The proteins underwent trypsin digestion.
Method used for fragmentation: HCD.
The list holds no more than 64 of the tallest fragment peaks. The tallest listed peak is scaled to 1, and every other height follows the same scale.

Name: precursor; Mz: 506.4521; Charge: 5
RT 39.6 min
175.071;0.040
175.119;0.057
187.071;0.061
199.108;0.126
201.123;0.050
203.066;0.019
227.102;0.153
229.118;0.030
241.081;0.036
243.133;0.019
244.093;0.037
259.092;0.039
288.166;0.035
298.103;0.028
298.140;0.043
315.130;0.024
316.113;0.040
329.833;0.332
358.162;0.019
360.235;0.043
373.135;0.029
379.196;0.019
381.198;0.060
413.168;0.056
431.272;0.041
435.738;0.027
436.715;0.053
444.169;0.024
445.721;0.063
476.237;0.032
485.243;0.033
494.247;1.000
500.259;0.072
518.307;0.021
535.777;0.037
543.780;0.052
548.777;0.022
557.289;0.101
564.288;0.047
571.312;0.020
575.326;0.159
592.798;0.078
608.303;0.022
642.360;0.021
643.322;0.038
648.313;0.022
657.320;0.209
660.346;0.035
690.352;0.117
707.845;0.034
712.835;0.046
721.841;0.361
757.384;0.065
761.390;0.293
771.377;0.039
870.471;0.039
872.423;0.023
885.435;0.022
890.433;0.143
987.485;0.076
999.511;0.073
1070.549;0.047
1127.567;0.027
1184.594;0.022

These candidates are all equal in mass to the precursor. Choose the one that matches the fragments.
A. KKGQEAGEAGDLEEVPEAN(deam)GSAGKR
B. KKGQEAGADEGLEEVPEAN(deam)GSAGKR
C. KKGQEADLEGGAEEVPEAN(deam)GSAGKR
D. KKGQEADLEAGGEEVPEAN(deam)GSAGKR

Answer: D

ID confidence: near certain
Labelled peaks: 175.119 is y1, 360.235 is y3, 431.272 is y4, 518.307 is y5, 575.326 is y6, 288.166 is y6++, 690.352 is y7, 761.390 is y8, 381.198 is y8++, 890.433 is y9, 445.721 is y9++, 987.485 is y10, 494.247 is y10++, 329.833 is y10+++, 543.780 is y11++, 608.303 is y12++, 642.360 is b6, 757.384 is b7, 379.196 is b7++, 870.471 is b8, 435.738 is b8++, 999.511 is b9, 500.259 is b9++, 1070.549 is b10, 535.777 is b10++, 1127.567 is b11, 564.288 is b11++, 1184.594 is b12, 592.798 is b12++, 657.320 is b13++, 721.841 is b14++, 771.377 is b15++, 872.423 is y9-H2O, 436.715 is y9-H2O++, 485.243 is y10-H2O++, 648.313 is b13-H2O++, 712.835 is b14-H2O++, 187.071 is AD internal, 199.108 is PE-CO internal, 201.123 is DL-CO internal, 227.102 is PE internal, 229.118 is DL internal, 241.081 is EE-H2O internal, 243.133 is LE internal, 244.093 is GGE internal, 259.092 is EE internal, 298.103 is EAD-H2O internal, 298.140 is PEA internal, 315.130 is GQE internal, 316.113 is EAD internal, 358.162 is DLE internal, 373.135 is GGEE internal, 413.168 is PEAN(deam) internal